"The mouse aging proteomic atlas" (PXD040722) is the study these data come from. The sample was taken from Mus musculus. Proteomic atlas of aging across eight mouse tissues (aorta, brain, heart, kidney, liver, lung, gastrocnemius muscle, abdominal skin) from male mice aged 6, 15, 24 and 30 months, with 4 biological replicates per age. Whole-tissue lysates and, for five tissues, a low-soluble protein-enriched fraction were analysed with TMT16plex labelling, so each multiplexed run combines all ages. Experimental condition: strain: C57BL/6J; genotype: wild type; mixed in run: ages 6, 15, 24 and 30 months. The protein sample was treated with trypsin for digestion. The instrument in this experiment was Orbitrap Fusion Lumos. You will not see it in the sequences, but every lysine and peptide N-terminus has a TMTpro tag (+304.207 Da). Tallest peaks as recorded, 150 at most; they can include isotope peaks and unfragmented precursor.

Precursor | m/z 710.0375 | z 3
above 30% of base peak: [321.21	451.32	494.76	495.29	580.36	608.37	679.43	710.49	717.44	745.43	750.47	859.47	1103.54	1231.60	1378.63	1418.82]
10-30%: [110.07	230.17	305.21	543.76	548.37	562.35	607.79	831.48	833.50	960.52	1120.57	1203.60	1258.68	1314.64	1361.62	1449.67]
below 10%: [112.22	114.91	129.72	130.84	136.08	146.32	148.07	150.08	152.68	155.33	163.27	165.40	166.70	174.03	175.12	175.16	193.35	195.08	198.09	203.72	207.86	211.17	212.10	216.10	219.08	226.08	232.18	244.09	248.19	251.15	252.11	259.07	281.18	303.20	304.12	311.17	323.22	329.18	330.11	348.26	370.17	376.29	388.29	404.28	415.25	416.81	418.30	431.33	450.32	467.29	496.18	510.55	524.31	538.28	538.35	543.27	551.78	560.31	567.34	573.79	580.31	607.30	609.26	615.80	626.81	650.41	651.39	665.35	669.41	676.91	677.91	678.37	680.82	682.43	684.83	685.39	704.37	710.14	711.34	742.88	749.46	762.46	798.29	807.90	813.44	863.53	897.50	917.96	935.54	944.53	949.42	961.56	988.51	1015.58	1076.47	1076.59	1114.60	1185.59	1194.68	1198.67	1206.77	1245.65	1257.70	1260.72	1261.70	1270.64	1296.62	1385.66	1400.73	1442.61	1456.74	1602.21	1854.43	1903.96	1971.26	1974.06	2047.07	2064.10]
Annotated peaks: 451.32 is y1 +K, 580.36 is y2 +E, 679.43 is y3 +V, 750.47 is y4 +A, 897.50 is y5 +M[+15.9949], 495.29 is b1 +W[+3.9949], 608.37 is b2 +L, 745.43 is b3 +H, 859.47 is b4 +N, 988.51 is b5 +E, 494.76 is b5++, 1103.54 is b6 +D, 1231.60 is b7 +Q, 1378.63 is b8 +M[+15.9949], 1449.67 is b9 +A, 562.35 is y2-H2O, 833.50 is y5-CH4SO, 961.56 is y6-CH4SO, 1076.59 is y7-CH4SO, 626.81 is y8-NH3++, 543.27 is b6-H2O++, 543.76 is b6-NH3++, 607.30 is b7-H2O++, 607.79 is b7-NH3++, 1314.64 is b8-CH4SO, 1361.62 is b8-NH3, 680.82 is b8-H2O++, 1385.66 is b9-CH4SO, 467.29 is a1, 717.44 is a3, 831.48 is a4, 960.52 is a5, 1203.60 is a7, 704.37 is precursor-NH3+++, 216.10 is int(NE-CO), 219.08 is int(M[+15.9949]A), 226.08 is int(NE-H2O), 244.09 is int(NE), 251.15 is int(LH), 252.11 is int(HN), 496.18 is int(HNED), 110.07 is Imm-H, 305.21 is whole tag
Shortlist:
1) W[+3.9949]LHNEDQM[+15.9949]AVEK: very likely, 90%
PTMs: oxidation to kynurenine on W1 and oxidation on M8
Mass error: -0.4 ppm
Share of listed intensity explained: 64%
Bonds covered: 11 of 11
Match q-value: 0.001
Protein match: Transaldolase (Taldo1, Q93092)
Residues: 296-307
Organism: Mus musculus
Measured neutral mass: 2127.091 Da
Residues whose order the peaks leave open: none